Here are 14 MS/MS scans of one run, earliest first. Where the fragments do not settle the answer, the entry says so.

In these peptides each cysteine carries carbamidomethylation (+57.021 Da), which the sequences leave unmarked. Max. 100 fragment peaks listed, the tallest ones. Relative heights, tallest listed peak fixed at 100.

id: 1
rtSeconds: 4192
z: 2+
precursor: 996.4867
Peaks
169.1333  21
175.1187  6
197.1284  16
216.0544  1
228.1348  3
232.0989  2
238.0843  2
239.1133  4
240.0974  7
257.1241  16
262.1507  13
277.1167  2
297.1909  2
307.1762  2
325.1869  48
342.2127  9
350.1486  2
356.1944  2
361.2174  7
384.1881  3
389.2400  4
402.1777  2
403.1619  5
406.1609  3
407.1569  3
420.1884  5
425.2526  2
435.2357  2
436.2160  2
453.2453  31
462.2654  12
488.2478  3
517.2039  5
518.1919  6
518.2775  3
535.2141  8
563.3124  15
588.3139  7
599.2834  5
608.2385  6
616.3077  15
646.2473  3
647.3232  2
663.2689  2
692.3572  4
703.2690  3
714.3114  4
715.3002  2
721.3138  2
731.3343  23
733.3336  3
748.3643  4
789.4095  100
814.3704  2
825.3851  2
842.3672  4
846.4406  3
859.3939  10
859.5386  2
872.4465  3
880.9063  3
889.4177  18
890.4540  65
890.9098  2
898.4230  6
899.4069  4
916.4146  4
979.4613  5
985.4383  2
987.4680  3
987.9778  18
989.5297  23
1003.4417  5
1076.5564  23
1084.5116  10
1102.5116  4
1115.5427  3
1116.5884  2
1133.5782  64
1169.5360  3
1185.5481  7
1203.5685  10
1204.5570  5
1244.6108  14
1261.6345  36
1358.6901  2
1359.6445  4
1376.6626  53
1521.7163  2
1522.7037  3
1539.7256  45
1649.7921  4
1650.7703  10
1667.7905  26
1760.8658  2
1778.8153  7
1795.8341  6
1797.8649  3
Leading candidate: PVQQYDQGSVTPETTVSR
Conf.: 99%
PTMs: none | Calculated monoisotopic mass: 1990.9596 Da | Precursor error: -0.4 ppm | Bond coverage: 16 of 17
Ion assignments: y1 (175.1187) | y2 (262.1507) | y3 (361.2174) | y4 (462.2654) | y5 (563.3124) | y6 (692.3572) | y7 (789.4095) | y8 (890.4540) | y9 (989.5297) | y10 (1076.5564) | y11 (1133.5782) | y12 (1261.6345) | y13 (1376.6626) | y14 (1539.7256) | y15 (1667.7905) | y16 (1795.8341) | y16(2+) (898.4230) | b2 (197.1284) | b3 (325.1869) | b4 (453.2453) | b5 (616.3077) | b6 (731.3343) | b7 (859.3939) | b8 (916.4146) | b9 (1003.4417) | b10 (1102.5116) | b11 (1203.5685) | y8-H2O (872.4465) | y12-NH3 (1244.6108) | y13-NH3 (1359.6445) | y14-H2O (1521.7163) | y14-NH3 (1522.7037) | y15-NH3 (1650.7703) | y15-H2O(2+) (825.3851) | y16-NH3 (1778.8153) | y16-H2O(2+) (889.4177) | b3-H2O (307.1762) | b4-H2O (435.2357) | b4-NH3 (436.2160) | b5-NH3 (599.2834) | b6-NH3 (714.3114) | b7-NH3 (842.3672) | b9-H2O (985.4383) | b10-H2O (1084.5116) | b11-H2O (1185.5481) | a2 (169.1333) | a3 (297.1909) | a4 (425.2526) | a5 (588.3139) | parent-NH3(2+) (987.9778) | internal VQ (228.1348) | internal QQ (257.1241) | internal VQQ (356.1944) | internal QYD (407.1569) | internal QQY (420.1884) | internal QQYD (535.2141)

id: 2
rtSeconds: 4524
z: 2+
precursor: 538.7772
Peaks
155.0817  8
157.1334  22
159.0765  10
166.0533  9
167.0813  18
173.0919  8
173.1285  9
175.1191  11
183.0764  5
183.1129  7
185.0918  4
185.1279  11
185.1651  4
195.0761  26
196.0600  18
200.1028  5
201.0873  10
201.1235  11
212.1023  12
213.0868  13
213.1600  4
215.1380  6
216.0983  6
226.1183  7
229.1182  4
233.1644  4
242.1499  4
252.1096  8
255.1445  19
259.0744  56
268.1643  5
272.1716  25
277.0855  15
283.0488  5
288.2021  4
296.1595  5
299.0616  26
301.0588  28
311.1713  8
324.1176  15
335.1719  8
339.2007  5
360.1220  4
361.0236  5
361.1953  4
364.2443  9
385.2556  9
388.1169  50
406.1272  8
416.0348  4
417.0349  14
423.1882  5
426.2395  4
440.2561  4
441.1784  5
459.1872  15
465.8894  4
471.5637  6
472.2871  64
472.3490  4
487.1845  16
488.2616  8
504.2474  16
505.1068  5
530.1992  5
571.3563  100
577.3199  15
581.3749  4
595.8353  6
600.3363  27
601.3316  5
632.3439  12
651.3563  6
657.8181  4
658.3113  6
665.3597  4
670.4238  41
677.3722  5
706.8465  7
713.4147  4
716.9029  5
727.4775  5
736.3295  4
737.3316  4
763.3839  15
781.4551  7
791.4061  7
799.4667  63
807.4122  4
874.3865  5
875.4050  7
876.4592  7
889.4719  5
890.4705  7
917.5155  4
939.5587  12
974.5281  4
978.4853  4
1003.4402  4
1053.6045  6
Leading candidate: unidentified

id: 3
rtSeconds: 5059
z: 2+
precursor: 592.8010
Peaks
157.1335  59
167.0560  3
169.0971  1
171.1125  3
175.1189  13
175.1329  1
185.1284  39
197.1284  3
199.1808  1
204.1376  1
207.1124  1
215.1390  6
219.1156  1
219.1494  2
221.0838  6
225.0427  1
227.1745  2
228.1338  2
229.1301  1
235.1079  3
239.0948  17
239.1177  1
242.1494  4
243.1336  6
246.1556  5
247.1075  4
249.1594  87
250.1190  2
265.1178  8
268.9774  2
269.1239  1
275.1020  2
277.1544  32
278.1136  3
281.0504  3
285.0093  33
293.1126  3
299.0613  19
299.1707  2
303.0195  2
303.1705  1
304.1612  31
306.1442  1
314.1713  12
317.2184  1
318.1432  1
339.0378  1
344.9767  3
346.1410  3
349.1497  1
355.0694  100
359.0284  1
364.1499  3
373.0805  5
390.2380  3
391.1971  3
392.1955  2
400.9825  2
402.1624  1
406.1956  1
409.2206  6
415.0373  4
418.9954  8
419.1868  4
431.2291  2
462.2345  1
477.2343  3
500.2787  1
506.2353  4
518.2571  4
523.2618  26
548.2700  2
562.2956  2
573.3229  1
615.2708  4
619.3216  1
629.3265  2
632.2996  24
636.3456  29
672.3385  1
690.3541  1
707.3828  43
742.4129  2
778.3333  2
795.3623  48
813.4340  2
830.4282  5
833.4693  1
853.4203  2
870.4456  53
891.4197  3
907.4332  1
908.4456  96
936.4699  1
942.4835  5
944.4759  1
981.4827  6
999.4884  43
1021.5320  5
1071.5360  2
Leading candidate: YILYNVDER
Conf.: 99%
PTMs: none | Calculated monoisotopic mass: 1183.5873 Da | Precursor error: +0.1 ppm | Bond coverage: 8 of 8
Ion assignments: y1 (175.1189) | y2 (304.1612) | y3 (419.1868) | y4 (518.2571) | y5 (632.2996) | y6 (795.3623) | y7 (908.4456) | y8 (1021.5320) | b2 (277.1544) | b3 (390.2380) | y3-NH3 (402.1624) | y5-NH3 (615.2708) | y6-NH3 (778.3333) | y7-NH3 (891.4197) | a2 (249.1594) | internal LYN (391.1971)

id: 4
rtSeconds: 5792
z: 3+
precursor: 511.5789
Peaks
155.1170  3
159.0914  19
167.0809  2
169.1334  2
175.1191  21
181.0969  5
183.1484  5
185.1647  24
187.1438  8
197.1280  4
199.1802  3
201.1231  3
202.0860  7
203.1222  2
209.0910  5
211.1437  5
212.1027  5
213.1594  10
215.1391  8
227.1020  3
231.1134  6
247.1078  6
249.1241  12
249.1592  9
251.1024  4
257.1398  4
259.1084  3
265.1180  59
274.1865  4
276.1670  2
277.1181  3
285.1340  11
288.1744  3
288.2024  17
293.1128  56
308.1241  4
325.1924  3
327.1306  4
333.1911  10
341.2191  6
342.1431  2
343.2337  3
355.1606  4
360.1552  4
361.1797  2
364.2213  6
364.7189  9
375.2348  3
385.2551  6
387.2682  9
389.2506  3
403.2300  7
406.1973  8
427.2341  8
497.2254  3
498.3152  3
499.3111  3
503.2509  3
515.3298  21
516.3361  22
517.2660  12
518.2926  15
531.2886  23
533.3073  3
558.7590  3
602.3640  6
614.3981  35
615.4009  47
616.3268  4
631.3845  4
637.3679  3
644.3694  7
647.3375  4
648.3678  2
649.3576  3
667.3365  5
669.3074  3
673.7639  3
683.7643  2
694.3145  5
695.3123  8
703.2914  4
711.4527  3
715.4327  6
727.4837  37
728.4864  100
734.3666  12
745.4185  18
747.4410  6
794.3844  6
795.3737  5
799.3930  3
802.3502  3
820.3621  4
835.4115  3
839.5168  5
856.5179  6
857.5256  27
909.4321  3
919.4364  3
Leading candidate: HFPEWTSEELTR isolated at M+1
Conf.: 80%
Ion assignments: y1 (175.1191) | y2 (276.1670) | y3 (389.2506) | y4 (518.2926) | y5 (647.3375) | y6 (734.3666) | y7 (835.4115) | b2 (285.1340) | a2 (257.1398) | W immonium (159.0914)

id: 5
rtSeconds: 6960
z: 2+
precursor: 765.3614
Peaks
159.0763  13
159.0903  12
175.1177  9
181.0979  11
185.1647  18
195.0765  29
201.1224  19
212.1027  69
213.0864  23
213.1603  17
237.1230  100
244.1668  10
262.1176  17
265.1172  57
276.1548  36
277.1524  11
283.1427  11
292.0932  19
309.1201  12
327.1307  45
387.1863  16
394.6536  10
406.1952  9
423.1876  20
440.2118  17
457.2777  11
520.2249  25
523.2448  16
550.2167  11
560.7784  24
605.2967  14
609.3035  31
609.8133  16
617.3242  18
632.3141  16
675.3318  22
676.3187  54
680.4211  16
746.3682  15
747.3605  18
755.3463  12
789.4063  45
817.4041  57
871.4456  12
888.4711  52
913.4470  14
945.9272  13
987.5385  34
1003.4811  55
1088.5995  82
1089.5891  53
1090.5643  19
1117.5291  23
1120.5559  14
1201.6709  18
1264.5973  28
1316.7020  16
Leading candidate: TYFNWAENNLEK isolated at M+1
Conf.: 99%
PTMs: none | Calculated monoisotopic mass: 1527.6994 Da | Bond coverage: 7 of 11
Ion assignments: y2 (276.1548) | y5 (617.3242) | y6 (746.3682) | y7 (817.4041) | y8 (1003.4811) | y9 (1117.5291) | y10 (1264.5973) | b2 (265.1172) | a2 (237.1230) | W immonium (159.0903)

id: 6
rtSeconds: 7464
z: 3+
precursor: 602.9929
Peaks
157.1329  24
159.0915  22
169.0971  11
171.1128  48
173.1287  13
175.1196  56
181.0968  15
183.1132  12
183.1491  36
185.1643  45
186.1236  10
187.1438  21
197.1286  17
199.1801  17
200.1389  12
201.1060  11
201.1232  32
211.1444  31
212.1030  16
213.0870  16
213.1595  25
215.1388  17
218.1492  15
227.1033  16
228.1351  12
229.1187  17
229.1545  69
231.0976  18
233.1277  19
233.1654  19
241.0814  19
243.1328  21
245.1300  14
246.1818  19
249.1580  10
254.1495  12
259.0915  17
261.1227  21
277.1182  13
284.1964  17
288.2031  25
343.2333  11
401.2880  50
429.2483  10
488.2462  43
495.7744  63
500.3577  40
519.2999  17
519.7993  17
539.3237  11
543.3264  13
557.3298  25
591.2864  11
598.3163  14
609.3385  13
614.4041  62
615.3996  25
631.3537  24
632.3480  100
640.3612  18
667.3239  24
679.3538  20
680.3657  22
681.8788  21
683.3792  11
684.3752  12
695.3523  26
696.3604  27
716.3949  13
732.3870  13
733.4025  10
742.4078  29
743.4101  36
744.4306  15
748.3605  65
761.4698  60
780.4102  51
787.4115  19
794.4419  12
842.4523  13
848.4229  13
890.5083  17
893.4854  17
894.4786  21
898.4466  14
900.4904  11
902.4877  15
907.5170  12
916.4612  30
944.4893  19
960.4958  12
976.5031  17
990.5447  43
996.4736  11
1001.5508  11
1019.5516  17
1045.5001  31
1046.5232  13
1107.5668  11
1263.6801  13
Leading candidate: KEVSLTEEEFNVILR isolated at M+1
Conf.: 99%
PTMs: none | Calculated monoisotopic mass: 1804.9571 Da | Bond coverage: 10 of 14
Ion assignments: y1 (175.1196) | y2 (288.2031) | y3 (401.2880) | y4 (500.3577) | y5 (614.4041) | y6 (761.4698) | y7 (890.5083) | y8 (1019.5516) | y11(2+) (681.8788) | b5 (557.3298) | b7 (787.4115) | b8 (916.4612) | b9 (1045.5001) | y6-NH3 (744.4306) | y8-H2O (1001.5508) | b5-H2O (539.3237) | b6-H2O (640.3612) | b8-H2O (898.4466)

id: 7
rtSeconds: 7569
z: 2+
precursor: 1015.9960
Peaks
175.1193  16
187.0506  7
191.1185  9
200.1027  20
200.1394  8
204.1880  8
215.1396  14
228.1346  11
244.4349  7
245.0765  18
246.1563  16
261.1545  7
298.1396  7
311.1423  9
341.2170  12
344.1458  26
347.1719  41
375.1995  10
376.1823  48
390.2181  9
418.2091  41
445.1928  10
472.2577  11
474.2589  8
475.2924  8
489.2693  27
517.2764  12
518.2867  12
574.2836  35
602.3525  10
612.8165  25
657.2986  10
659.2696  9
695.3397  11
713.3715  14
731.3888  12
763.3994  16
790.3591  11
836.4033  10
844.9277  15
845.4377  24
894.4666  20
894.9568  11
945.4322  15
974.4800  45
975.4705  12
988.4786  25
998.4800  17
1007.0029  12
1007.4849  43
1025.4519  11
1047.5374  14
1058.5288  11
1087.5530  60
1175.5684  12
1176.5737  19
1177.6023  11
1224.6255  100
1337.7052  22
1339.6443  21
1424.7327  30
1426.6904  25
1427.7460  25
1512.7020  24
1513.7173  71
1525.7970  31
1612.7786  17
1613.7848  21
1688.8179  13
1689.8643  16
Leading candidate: FAQAVSSYESDIEIIN(deam)GGK isolated at M+2
Conf.: 45%
Ion assignments: y3 (261.1545) | y4 (376.1823) | y5 (489.2693) | y6 (602.3525) | y7 (731.3888) | y11 (1175.5684) | y14 (1512.7020) | b3 (347.1719) | b4 (418.2091) | b5 (517.2764) | y7-H2O (713.3715) | b8-H2O (836.4033) | a2 (191.1185) | y11 13C (1176.5737) | y14 13C (1513.7173)

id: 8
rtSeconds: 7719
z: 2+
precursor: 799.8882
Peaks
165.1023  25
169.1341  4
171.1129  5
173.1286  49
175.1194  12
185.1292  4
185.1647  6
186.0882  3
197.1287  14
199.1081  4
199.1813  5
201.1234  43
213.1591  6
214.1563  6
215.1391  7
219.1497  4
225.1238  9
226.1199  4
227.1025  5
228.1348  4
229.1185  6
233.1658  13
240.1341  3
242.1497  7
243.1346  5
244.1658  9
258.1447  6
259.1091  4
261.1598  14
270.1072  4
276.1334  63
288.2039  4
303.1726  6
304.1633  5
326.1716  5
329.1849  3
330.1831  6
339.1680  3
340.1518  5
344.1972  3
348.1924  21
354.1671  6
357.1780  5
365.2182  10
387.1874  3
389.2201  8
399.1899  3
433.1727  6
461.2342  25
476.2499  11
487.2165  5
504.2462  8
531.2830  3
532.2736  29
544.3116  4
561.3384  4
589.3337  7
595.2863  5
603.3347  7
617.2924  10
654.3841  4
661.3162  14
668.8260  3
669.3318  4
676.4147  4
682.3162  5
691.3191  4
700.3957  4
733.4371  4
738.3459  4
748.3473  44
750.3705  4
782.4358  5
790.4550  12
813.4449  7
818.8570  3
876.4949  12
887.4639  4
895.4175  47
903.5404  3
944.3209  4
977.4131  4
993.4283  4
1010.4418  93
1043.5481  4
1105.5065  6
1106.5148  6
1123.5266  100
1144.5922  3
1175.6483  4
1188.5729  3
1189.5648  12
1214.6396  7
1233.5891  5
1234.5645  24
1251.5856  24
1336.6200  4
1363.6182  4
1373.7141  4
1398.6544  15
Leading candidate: SLFQLDFSEAGQEK
Conf.: 99%
PTMs: none | Calculated monoisotopic mass: 1597.7624 Da | Precursor error: -0.3 ppm | Bond coverage: 9 of 13
Ion assignments: y4 (461.2342) | y5 (532.2736) | y6 (661.3162) | y7 (748.3473) | y8 (895.4175) | y9 (1010.4418) | y10 (1123.5266) | y11 (1251.5856) | y12 (1398.6544) | b2 (201.1234) | b3 (348.1924) | b4 (476.2499) | b5 (589.3337) | y2-H2O (258.1447) | y3-NH3 (387.1874) | y10-H2O (1105.5065) | y11-NH3 (1234.5645) | y11-H2O(2+) (617.2924) | y12-NH3(2+) (691.3191) | b3-H2O (330.1831) | a2 (173.1286) | a5 (561.3384) | internal GQ (186.0882) | internal QL-CO (214.1563) | internal LD (229.1185) | internal LF-CO (233.1658) | internal QL (242.1497) | internal LF (261.1598) | internal FQ (276.1334) | internal QLD (357.1780) | internal LFQ (389.2201) | internal FQLD (504.2462) | y10-H2O 13C (1106.5148)

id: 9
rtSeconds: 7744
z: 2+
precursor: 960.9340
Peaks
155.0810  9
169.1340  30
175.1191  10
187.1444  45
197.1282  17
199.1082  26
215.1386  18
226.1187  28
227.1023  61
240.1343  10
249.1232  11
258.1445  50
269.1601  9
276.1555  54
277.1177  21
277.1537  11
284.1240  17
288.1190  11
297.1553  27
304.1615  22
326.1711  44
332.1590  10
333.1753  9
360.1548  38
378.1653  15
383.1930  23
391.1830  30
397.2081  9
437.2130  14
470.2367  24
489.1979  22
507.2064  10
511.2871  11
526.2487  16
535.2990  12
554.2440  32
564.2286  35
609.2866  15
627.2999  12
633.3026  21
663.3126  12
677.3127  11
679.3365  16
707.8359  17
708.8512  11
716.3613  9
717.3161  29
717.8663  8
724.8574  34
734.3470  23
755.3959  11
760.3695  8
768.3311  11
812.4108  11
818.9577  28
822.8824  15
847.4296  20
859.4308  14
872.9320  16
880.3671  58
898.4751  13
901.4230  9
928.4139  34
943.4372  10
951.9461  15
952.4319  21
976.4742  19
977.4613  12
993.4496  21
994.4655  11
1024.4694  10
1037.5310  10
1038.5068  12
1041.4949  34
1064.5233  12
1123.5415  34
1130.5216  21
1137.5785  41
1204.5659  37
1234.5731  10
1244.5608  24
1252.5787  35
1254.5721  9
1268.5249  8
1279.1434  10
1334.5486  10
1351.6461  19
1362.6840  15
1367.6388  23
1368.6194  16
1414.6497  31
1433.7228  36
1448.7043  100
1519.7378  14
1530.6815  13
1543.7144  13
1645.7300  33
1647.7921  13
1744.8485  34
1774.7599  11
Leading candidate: (fo)-TFTEGLNHIYYYDEK
Conf.: 85%
PTMs: formylation on the N-terminus | Calculated monoisotopic mass: 1919.8578 Da | Precursor error: -2.2 ppm | Bond coverage: 13 of 14
Ion assignments: y2 (276.1555) | y3 (391.1830) | y4 (554.2440) | y5 (717.3161) | y6 (880.3671) | y7 (993.4496) | y8 (1130.5216) | y9 (1244.5608) | y10(2+) (679.3365) | y11 (1414.6497) | y11(2+) (707.8359) | y12 (1543.7144) | y13(2+) (822.8824) | b2 (277.1177) | b3 (378.1653) | b4 (507.2064) | b5 (564.2286) | b6 (677.3127) | b8 (928.4139) | b9 (1041.4949) | b10 (1204.5659) | b11 (1367.6388) | b12 (1530.6815) | b13 (1645.7300) | b14 (1774.7599) | y2-H2O (258.1445) | b3-H2O (360.1548) | b4-H2O (489.1979) | b9-NH3 (1024.4694) | a2 (249.1232) | parent-H2O(2+) (951.9461) | parent-NH3(2+) (952.4319) | internal TEG (288.1190)

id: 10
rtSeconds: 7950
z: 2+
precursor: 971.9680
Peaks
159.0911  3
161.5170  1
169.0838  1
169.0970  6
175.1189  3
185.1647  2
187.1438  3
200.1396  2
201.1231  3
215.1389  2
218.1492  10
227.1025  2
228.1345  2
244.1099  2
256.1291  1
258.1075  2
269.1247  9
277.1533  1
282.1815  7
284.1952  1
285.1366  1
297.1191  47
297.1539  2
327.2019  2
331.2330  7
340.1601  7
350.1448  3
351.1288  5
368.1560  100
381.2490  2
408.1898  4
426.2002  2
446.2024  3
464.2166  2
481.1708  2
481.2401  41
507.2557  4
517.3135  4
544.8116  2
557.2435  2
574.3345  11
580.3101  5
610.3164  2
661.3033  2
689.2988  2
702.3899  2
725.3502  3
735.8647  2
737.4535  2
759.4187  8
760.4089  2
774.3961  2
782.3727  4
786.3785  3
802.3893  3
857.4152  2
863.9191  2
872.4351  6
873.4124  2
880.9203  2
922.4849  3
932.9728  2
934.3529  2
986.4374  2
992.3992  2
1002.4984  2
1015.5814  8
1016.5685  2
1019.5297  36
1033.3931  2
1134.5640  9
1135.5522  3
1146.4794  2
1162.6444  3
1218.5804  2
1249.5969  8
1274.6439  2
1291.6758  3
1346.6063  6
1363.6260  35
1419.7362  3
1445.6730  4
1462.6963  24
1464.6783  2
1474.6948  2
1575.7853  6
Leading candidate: (fo)-GNPALVNDDPYGQGWIAK
Conf.: 90%
PTMs: formylation on the N-terminus | Calculated monoisotopic mass: 1941.9221 Da | Precursor error: -0.3 ppm | Bond coverage: 15 of 17
Ion assignments: y2 (218.1492) | y3 (331.2330) | y4 (517.3135) | y5 (574.3345) | y6 (702.3899) | y7 (759.4187) | y8 (922.4849) | y9 (1019.5297) | y10 (1134.5640) | y11 (1249.5969) | y12 (1363.6260) | y13 (1462.6963) | y14 (1575.7853) | y16(2+) (872.4351) | b3 (297.1191) | b4 (368.1560) | b5 (481.2401) | b6 (580.3101) | y2-H2O (200.1396) | y2-NH3 (201.1231) | y9-NH3 (1002.4984) | y12-NH3 (1346.6063) | y13-NH3 (1445.6730) | y16-NH3(2+) (863.9191) | b4-H2O (350.1448) | b4-NH3 (351.1288) | b5-NH3 (464.2166) | a3 (269.1247) | a4 (340.1601) | internal PA (169.0970) | internal GW (244.1099) | internal PAL (282.1815) | internal ALV (284.1952) | internal LVN (327.2019) | internal PALV (381.2490) | internal PYGQ (446.2024) | internal PALVND (610.3164) | internal PYGQGW (689.2988) | W immonium (159.0911)

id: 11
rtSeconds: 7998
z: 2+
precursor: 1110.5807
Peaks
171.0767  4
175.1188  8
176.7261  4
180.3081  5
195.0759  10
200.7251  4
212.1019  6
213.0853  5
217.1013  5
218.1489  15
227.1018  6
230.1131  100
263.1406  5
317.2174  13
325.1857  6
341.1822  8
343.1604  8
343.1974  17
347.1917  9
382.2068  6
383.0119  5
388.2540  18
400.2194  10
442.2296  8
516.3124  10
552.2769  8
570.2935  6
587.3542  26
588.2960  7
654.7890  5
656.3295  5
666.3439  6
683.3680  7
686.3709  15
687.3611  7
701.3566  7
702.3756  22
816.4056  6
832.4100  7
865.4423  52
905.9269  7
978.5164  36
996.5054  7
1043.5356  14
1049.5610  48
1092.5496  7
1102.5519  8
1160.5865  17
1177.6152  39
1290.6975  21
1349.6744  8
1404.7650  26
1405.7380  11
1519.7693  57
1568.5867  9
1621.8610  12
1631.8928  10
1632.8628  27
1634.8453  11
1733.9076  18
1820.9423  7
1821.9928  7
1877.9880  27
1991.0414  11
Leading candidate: TQIGSTIN(deam)NLQAIYDAQAVAK
Conf.: 95%
PTMs: deamidation on N8 | Calculated monoisotopic mass: 2219.1434 Da | Precursor error: +1.6 ppm | Bond coverage: 18 of 20
Ion assignments: y2 (218.1489) | y3 (317.2174) | y4 (388.2540) | y5 (516.3124) | y6 (587.3542) | y7 (702.3756) | y8 (865.4423) | y9 (978.5164) | y10 (1049.5610) | y11 (1177.6152) | y12 (1290.6975) | y13 (1404.7650) | y14 (1519.7693) | y15 (1632.8628) | y16 (1733.9076) | y17 (1820.9423) | y19 (1991.0414) | b2 (230.1131) | b3 (343.1974) | b4 (400.2194) | b6 (588.2960) | b8 (816.4056) | b10 (1043.5356) | y11-NH3 (1160.5865) | b2-H2O (212.1019) | b2-NH3 (213.0853) | b3-H2O (325.1857) | b4-H2O (382.2068) | b6-H2O (570.2935) | b7-H2O (683.3680) | internal IN(deam)N (343.1604)

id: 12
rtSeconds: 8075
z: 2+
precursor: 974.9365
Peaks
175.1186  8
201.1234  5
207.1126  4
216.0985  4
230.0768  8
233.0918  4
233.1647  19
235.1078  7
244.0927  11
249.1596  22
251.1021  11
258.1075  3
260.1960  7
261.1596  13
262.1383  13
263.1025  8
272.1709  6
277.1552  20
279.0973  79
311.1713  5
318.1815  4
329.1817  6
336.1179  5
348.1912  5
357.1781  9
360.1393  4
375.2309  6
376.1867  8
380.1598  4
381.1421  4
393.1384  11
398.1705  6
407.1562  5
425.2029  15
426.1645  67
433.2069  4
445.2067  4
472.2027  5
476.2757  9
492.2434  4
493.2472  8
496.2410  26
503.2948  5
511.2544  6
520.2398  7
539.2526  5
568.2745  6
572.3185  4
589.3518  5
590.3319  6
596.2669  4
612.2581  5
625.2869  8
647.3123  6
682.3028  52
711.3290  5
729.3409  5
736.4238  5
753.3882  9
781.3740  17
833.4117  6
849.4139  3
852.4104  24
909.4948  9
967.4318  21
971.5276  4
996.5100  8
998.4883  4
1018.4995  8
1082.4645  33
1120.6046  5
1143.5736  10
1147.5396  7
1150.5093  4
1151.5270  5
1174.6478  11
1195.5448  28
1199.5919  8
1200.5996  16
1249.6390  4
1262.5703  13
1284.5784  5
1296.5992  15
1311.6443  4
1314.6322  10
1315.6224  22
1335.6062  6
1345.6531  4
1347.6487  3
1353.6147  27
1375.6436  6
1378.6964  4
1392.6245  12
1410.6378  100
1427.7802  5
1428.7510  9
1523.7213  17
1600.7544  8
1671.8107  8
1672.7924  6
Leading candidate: YDFLGGTLDDAVGEAYDK
Conf.: 90%
PTMs: none | Calculated monoisotopic mass: 1947.8738 Da | Precursor error: -7.9 ppm | Bond coverage: 15 of 17
Ion assignments: y2 (262.1383) | y3 (425.2029) | y4 (496.2410) | y5 (625.2869) | y6 (682.3028) | y7 (781.3740) | y8 (852.4104) | y9 (967.4318) | y10 (1082.4645) | y11 (1195.5448) | y12 (1296.5992) | y13 (1353.6147) | y14 (1410.6378) | y15 (1523.7213) | b2 (279.0973) | b3 (426.1645) | b4 (539.2526) | b5 (596.2669) | y13-H2O (1335.6062) | y14-H2O (1392.6245) | b8-H2O (849.4139) | b11-H2O (1150.5093) | a2 (251.1021) | a3 (398.1705) | a4 (511.2544) | a5 (568.2745) | internal AY-CO (207.1126) | internal GGT (216.0985) | internal FL-CO (233.1647) | internal AY (235.1078) | internal GEA (258.1075) | internal FL (261.1596) | internal DF (263.1025) | internal FLG (318.1815) | internal LGGT (329.1817) | internal AVGE (357.1781) | internal DFL (376.1867) | internal DFLG (433.2069)

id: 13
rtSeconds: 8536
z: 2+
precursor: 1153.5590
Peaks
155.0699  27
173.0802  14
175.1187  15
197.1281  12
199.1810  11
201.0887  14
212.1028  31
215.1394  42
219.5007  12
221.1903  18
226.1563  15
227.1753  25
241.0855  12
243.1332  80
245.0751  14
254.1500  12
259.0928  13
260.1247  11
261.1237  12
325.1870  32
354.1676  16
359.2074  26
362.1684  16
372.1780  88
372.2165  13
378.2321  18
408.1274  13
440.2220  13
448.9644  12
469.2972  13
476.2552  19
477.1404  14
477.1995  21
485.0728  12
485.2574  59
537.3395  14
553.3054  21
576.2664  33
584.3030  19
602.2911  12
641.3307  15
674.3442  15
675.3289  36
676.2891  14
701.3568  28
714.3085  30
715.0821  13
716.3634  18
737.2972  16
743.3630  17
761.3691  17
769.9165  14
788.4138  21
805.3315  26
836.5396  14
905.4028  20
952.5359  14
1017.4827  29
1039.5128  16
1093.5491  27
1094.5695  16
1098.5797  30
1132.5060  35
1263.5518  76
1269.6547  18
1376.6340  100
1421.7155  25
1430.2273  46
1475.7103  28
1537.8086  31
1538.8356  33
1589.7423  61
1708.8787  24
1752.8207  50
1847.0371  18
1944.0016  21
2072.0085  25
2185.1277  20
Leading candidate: LDPNLYNVIMDIVEENEER isolated at M+1
Conf.: 99%
PTMs: none | Calculated monoisotopic mass: 2304.0944 Da | Bond coverage: 10 of 18
Ion assignments: y1 (175.1187) | y5 (676.2891) | y6 (805.3315) | y8 (1017.4827) | y9 (1132.5060) | y10 (1263.5518) | y11 (1376.6340) | y12 (1475.7103) | y13 (1589.7423) | y14 (1752.8207) | b5 (553.3054) | b6 (716.3634) | internal PNL (325.1870) | internal PNLYN (602.2911) | internal PNLYNV (701.3568)

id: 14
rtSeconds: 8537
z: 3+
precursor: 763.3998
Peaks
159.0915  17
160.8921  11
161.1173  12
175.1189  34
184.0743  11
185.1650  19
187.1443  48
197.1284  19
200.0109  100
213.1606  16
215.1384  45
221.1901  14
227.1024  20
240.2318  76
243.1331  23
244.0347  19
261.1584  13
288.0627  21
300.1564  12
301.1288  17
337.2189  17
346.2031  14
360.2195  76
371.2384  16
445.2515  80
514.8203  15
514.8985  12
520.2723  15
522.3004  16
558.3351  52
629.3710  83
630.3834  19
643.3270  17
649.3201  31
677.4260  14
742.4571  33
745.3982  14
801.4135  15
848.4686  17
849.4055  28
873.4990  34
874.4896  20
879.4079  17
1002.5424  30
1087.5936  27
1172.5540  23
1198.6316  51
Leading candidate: GWGLAVN(deam)GTSEVLEMLAIGNVR isolated at M+1
Conf.: 90%
PTMs: deamidation on N7 | Calculated monoisotopic mass: 2286.1678 Da | Bond coverage: 9 of 21
Ion assignments: y1 (175.1189) | y4 (445.2515) | y5 (558.3351) | y6 (629.3710) | y7 (742.4571) | y8 (873.4990) | y9 (1002.5424) | b3 (301.1288) | b12 (1172.5540) | W immonium (159.0915)

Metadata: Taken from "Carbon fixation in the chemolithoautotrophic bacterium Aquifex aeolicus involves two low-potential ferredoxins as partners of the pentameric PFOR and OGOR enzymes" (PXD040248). Species: Aquifex aeolicus. The digestion used trypsin. These are HCD spectra acquired on Q Exactive.